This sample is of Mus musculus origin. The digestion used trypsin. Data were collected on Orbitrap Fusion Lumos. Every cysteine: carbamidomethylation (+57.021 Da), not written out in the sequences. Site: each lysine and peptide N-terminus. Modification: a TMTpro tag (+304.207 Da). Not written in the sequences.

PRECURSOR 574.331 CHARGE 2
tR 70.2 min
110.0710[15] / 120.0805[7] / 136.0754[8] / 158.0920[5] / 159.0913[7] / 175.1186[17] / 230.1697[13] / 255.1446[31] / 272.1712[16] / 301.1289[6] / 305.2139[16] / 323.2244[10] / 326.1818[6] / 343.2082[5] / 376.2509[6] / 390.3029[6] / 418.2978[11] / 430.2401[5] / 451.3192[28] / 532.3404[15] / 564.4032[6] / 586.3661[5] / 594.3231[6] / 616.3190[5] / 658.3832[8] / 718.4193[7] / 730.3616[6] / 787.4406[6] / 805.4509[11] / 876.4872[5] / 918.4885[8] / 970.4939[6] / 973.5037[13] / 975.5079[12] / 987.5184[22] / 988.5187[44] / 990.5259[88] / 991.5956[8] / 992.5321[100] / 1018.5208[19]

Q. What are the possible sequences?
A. LNWSAPR [99%]

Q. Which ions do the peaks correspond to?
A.
y1-NH3 158.0920
imm W 159.0913
y1 175.1186
y2-NH3 255.1446
y2 272.1712
tag ion 305.2139
y3-NH3 326.1818
y3 343.2082
a1 390.3029
b1 418.2978
y4 430.2401
b2 532.3404
y5 616.3190
b3 718.4193
y6 730.3616
b4-H2O 787.4406
b4 805.4509
b5 876.4872

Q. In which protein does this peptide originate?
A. Translation initiation factor eIF2 assembly protein (Cdc123, Q8CII2), residues 105 to 111.

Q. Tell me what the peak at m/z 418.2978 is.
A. The ion b1 gives the peak at m/z 418.2978; it corresponds to the first residue (L), charge 1+.